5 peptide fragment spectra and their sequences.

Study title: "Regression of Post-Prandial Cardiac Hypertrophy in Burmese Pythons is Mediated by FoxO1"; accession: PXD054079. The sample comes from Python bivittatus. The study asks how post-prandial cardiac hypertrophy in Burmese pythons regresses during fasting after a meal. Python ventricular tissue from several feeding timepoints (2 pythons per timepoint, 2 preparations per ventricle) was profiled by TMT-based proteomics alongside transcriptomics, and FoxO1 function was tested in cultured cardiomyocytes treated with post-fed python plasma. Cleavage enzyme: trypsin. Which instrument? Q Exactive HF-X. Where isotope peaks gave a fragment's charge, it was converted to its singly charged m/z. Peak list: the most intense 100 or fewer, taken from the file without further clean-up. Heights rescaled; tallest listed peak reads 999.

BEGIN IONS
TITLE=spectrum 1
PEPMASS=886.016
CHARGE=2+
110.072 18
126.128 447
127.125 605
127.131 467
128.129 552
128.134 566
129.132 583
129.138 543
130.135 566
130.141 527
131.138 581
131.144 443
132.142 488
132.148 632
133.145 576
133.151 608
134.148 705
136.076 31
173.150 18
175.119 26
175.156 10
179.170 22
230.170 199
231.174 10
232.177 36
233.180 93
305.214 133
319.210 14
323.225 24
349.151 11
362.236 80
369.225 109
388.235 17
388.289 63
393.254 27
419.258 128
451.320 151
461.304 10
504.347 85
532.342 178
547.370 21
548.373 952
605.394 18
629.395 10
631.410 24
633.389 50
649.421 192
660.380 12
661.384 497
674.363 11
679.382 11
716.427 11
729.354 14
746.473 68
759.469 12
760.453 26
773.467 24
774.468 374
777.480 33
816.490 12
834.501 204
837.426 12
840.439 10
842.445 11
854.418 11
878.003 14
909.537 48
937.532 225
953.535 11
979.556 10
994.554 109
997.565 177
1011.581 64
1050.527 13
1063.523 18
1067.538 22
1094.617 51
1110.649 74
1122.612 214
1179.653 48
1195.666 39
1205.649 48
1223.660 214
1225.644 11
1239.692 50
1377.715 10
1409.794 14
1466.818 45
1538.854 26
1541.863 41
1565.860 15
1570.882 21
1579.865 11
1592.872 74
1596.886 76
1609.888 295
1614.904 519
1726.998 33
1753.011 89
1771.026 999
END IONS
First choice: [TMTpro]-GGIEIYGQTPK[TMTpro]
Confidence: 0.99
Ions assigned:
* 126.128 = reporter ion
* 127.125 = reporter ion
* 127.131 = reporter ion
* 128.129 = reporter ion
* 128.134 = reporter ion
* 129.132 = reporter ion
* 129.138 = reporter ion
* 130.135 = reporter ion
* 130.141 = reporter ion
* 131.138 = reporter ion
* 131.144 = reporter ion
* 132.142 = reporter ion
* 132.148 = reporter ion
* 133.145 = reporter ion
* 133.151 = reporter ion
* 134.148 = reporter ion
* 136.076 = imm Y
* 305.214 = intact tag
* 349.151 = YGQ internal
* 362.236 = b1
* 419.258 = b2
* 451.320 = y1
* 504.347 = a3
* 532.342 = b3
* 548.373 = y2
* 631.410 = y3-H2O
* 633.389 = a4
* 649.421 = y3
* 661.384 = b4
* 746.473 = a5
* 759.469 = y4-H2O
* 760.453 = y4-NH3
* 774.468 = b5
* 777.480 = y4
* 816.490 = y5-H2O
* 834.501 = y5
* 909.537 = a6
* 937.532 = b6
* 979.556 = y6-H2O
* 994.554 = b7
* 997.565 = y6
* 1094.617 = a8
* 1110.649 = y7
* 1122.612 = b8
* 1195.666 = a9
* 1205.649 = b9-H2O
* 1223.660 = b9
* 1239.692 = y8
* 1409.794 = y10
* 1771.026 = parent

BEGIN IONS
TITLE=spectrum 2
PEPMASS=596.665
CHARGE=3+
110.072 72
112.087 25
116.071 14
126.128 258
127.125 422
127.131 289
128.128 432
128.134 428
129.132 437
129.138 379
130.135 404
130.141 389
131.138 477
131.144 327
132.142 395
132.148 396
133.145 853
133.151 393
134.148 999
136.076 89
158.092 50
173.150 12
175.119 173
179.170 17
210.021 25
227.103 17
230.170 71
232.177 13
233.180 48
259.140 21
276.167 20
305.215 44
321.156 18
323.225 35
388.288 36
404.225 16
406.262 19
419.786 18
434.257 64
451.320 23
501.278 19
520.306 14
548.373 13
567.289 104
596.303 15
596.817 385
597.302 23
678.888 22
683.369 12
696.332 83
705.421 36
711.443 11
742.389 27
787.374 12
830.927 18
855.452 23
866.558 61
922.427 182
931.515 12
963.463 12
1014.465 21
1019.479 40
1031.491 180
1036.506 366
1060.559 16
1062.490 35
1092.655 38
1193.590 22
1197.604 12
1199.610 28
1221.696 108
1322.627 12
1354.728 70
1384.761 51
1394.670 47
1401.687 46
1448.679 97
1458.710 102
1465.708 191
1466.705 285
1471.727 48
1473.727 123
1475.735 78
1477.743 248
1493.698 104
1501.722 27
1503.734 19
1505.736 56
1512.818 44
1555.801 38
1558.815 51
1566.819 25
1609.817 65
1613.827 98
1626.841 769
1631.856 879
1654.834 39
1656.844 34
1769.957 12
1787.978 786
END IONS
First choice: [TMTpro]-EK[TMTpro]PEEYQTR
Confidence: 0.99
Ions assigned:
* 112.087 = imm R-NH3
* 126.128 = reporter ion
* 127.125 = reporter ion
* 127.131 = reporter ion
* 128.128 = reporter ion
* 128.134 = reporter ion
* 129.132 = reporter ion
* 129.138 = reporter ion
* 130.135 = reporter ion
* 130.141 = reporter ion
* 131.138 = reporter ion
* 131.144 = reporter ion
* 132.142 = reporter ion
* 132.148 = reporter ion
* 133.145 = reporter ion
* 133.151 = reporter ion
* 134.148 = reporter ion
* 136.076 = imm Y
* 158.092 = y1-NH3
* 175.119 = y1
* 259.140 = y2-NH3
* 276.167 = y2
* 305.215 = intact tag
* 404.225 = y3
* 406.262 = a1
* 434.257 = b1
* 567.289 = y4
* 696.332 = y5
* 866.558 = b2
* 922.427 = y7
* 1092.655 = b4
* 1221.696 = b5
* 1354.728 = y8
* 1384.761 = b6
* 1512.818 = b7
* 1787.978 = parent

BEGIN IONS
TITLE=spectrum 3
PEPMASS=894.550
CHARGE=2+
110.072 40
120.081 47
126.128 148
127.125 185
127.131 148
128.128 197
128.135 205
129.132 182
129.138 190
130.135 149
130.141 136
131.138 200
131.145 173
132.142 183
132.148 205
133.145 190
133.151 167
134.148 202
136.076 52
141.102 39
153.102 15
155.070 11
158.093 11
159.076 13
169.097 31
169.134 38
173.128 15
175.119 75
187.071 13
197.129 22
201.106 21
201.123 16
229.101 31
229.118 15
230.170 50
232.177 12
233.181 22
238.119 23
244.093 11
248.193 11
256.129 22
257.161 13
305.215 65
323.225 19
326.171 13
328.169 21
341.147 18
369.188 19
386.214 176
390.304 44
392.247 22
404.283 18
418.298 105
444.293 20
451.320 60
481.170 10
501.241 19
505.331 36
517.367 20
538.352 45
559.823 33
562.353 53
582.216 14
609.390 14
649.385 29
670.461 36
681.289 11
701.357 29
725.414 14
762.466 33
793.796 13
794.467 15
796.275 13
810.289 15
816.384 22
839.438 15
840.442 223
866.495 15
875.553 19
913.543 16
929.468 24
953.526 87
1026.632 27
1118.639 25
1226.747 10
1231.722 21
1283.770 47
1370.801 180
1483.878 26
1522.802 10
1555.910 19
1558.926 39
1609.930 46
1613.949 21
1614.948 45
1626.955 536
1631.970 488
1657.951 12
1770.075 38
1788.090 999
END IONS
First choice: [TMTpro]-ISGSILNELIGLVR
Confidence: 0.99
Ions assigned:
* 126.128 = reporter ion
* 127.125 = reporter ion
* 127.131 = reporter ion
* 128.128 = reporter ion
* 128.135 = reporter ion
* 129.132 = reporter ion
* 129.138 = reporter ion
* 130.135 = reporter ion
* 130.141 = reporter ion
* 131.138 = reporter ion
* 131.145 = reporter ion
* 132.142 = reporter ion
* 132.148 = reporter ion
* 133.145 = reporter ion
* 133.151 = reporter ion
* 134.148 = reporter ion
* 158.093 = y1-NH3
* 175.119 = y1
* 257.161 = y2-NH3
* 305.215 = intact tag
* 390.304 = a1
* 418.298 = b1
* 444.293 = y4
* 505.331 = b2
* 562.353 = b3
* 649.385 = b4
* 670.461 = y6
* 762.466 = b5
* 875.553 = b6
* 913.543 = y8
* 1026.632 = y9
* 1118.639 = b8
* 1226.747 = y11
* 1231.722 = b9
* 1283.770 = y12
* 1370.801 = y13
* 1788.090 = parent

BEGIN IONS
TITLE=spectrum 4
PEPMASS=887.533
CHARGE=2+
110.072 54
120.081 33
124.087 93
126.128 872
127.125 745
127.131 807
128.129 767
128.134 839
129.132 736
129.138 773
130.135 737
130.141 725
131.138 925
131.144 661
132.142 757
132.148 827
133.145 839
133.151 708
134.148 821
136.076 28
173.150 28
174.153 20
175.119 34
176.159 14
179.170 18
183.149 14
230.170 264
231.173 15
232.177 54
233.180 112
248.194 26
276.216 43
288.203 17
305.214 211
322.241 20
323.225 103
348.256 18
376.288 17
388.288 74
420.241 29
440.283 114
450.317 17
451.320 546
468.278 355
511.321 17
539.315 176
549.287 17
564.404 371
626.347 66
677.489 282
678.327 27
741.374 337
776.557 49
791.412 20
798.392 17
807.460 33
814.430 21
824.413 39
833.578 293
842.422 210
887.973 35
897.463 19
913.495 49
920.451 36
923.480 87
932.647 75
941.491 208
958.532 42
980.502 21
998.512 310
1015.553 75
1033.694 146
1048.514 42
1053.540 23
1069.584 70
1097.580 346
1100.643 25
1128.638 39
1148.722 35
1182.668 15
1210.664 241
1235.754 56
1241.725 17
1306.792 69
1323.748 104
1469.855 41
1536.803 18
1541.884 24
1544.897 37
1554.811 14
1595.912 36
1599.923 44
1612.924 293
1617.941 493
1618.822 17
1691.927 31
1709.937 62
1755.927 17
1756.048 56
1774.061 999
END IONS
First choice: [TMTpro]-YASDTVGVILK[TMTpro]
Confidence: 0.99
Ions assigned:
* 126.128 = reporter ion
* 127.125 = reporter ion
* 127.131 = reporter ion
* 128.129 = reporter ion
* 128.134 = reporter ion
* 129.132 = reporter ion
* 129.138 = reporter ion
* 130.135 = reporter ion
* 130.141 = reporter ion
* 131.138 = reporter ion
* 131.144 = reporter ion
* 132.142 = reporter ion
* 132.148 = reporter ion
* 133.145 = reporter ion
* 133.151 = reporter ion
* 134.148 = reporter ion
* 136.076 = imm Y
* 305.214 = intact tag
* 440.283 = a1
* 451.320 = y1
* 468.278 = b1
* 511.321 = a2
* 539.315 = b2
* 564.404 = y2
* 626.347 = b3
* 677.489 = y3
* 741.374 = b4
* 776.557 = y4
* 814.430 = a5
* 824.413 = b5-H2O
* 833.578 = y5
* 842.422 = b5
* 913.495 = a6
* 923.480 = b6-H2O
* 932.647 = y6
* 941.491 = b6
* 980.502 = b7-H2O
* 998.512 = b7
* 1033.694 = y7
* 1069.584 = a8
* 1097.580 = b8
* 1148.722 = y8
* 1182.668 = a9
* 1210.664 = b9
* 1235.754 = y9
* 1306.792 = y10
* 1323.748 = b10
* 1774.061 = parent

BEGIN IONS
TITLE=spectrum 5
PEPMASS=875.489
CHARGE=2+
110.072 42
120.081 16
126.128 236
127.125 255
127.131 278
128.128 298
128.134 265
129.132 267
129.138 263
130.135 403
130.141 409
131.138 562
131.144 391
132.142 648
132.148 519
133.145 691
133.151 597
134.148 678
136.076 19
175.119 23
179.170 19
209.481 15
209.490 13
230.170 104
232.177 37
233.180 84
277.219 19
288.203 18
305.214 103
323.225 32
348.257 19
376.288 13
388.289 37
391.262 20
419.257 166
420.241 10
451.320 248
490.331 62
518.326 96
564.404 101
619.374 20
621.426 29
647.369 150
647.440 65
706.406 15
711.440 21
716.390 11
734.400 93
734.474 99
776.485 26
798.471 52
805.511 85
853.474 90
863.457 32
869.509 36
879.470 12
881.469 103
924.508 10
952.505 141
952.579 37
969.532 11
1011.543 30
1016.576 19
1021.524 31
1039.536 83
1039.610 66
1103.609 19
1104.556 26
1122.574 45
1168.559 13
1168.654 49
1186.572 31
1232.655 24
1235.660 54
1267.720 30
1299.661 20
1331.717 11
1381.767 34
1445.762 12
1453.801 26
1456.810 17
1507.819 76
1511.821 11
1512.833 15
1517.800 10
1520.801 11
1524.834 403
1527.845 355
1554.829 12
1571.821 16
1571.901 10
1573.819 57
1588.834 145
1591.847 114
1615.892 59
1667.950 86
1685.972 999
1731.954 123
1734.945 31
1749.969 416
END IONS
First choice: [TMTpro]-NVESFASM[Oxidation]LK[TMTpro]
Confidence: 0.99
Ions assigned:
* 120.081 = imm F
* 126.128 = reporter ion
* 127.125 = reporter ion
* 127.131 = reporter ion
* 128.128 = reporter ion
* 128.134 = reporter ion
* 129.132 = reporter ion
* 129.138 = reporter ion
* 130.135 = reporter ion
* 130.141 = reporter ion
* 131.138 = reporter ion
* 131.144 = reporter ion
* 132.142 = reporter ion
* 132.148 = reporter ion
* 133.145 = reporter ion
* 133.151 = reporter ion
* 134.148 = reporter ion
* 305.214 = intact tag
* 391.262 = a1
* 419.257 = b1
* 451.320 = y1
* 490.331 = a2
* 518.326 = b2
* 564.404 = y2
* 619.374 = a3
* 647.369 = b3
* 647.440 = y3-CH4SO
* 706.406 = a4
* 711.440 = y3
* 716.390 = b4-H2O
* 734.400 = b4
* 734.474 = y4-CH4SO
* 798.471 = y4
* 805.511 = y5-CH4SO
* 853.474 = a5
* 863.457 = b5-H2O
* 869.509 = y5
* 881.469 = b5
* 924.508 = a6
* 952.505 = b6
* 952.579 = y6-CH4SO
* 1011.543 = a7
* 1016.576 = y6
* 1021.524 = b7-H2O
* 1039.536 = b7
* 1039.610 = y7-CH4SO
* 1103.609 = y7
* 1122.574 = b8-CH4SO
* 1168.559 = b8-H2O
* 1168.654 = y8-CH4SO
* 1186.572 = b8
* 1232.655 = y8
* 1235.660 = b9-CH4SO
* 1267.720 = y9-CH4SO
* 1299.661 = b9
* 1331.717 = y9
* 1749.969 = parent